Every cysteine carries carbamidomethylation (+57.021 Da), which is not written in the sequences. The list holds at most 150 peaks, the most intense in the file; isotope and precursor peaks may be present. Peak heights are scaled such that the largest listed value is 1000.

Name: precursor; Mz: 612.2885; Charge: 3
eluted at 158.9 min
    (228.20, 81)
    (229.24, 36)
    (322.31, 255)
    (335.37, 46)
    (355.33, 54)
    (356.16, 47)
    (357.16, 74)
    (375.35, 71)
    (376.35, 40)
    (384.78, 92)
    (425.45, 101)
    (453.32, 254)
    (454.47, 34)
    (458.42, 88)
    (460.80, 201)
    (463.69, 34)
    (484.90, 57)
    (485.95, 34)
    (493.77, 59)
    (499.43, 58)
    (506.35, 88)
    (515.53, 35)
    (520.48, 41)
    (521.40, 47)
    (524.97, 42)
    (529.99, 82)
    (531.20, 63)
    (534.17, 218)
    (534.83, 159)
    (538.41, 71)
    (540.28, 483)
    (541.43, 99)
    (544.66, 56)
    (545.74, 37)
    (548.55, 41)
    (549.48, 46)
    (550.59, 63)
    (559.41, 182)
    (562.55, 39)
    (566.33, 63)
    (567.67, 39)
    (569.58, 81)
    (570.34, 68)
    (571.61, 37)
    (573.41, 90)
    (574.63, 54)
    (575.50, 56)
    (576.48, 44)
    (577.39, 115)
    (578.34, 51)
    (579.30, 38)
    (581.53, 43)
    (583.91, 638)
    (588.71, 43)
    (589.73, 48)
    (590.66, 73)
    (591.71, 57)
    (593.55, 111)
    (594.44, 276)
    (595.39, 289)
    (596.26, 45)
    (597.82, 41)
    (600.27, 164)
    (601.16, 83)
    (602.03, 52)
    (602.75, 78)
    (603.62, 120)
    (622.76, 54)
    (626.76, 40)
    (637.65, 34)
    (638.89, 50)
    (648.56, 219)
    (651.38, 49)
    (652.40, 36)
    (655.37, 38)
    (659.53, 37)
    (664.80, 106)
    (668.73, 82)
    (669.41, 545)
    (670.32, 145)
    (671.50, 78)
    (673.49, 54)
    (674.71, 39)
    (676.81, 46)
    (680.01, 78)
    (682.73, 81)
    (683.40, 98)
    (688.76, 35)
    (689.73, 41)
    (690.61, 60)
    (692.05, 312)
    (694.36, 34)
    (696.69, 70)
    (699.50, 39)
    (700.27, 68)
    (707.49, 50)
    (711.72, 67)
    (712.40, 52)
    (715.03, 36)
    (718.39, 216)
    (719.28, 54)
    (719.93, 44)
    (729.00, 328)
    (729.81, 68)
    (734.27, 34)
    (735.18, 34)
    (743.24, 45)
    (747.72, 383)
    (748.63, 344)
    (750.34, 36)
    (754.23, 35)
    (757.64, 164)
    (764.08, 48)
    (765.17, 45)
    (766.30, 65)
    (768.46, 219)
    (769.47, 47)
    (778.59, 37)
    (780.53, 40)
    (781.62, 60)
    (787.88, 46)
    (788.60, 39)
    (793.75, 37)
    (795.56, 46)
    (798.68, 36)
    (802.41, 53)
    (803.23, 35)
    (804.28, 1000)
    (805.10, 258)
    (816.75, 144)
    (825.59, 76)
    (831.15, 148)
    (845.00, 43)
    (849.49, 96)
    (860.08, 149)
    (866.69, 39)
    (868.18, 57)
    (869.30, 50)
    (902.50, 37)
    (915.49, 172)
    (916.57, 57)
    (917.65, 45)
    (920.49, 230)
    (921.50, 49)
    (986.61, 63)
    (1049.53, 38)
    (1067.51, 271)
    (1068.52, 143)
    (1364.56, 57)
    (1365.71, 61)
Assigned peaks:
322.31 → y(2) +FR
453.32 → y(3) +M
540.28 → y(4) +S
669.41 → y(5) +E
768.46 → y(6) +V
384.78 → y(6)^2
915.49 → y(7) +F
458.42 → y(7)^2
986.61 → y(8) +A
493.77 → y(8)^2
559.41 → y(9)^2 +M
729.00 → y(12)^2 +PEI
718.39 → b(7)
849.49 → b(8) +M
425.45 → b(8)^2
920.49 → b(9) +A
460.80 → b(9)^2
1067.51 → b(10) +F
534.17 → b(10)^2
583.91 → b(11)^2 +V
648.56 → b(12)^2 +E
692.05 → b(13)^2 +S
757.64 → b(14)^2 +M
831.15 → b(15)^2 +F
651.38 → y(5)-H2O
454.47 → y(3) isotope
541.43 → y(4) isotope
670.32 → y(5) isotope
719.28 → b(7) isotope
769.47 → y(6) isotope
916.57 → y(7) isotope
921.50 → b(9) isotope
1068.52 → b(10) isotope
First choice: FGSSPEIMAFVESMFR
Est. probability: 99%
Modified residues: none
Calculated mass: 1833.8430 Da
Neutral mass: 1833.844 Da
Stretches of unproven order: F1-S4, P5-I7

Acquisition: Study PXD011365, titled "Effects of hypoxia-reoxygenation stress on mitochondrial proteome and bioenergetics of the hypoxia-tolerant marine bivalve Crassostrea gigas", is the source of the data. This sample is of Magallana gigas origin. Sample details: material: gill mitochondria; extract: phosphoprotein-enriched mitochondrial proteins. Digestion protease: trypsin. Fragmentation mode: CID. The fragment scans are low resolution (about ±0.5 m/z).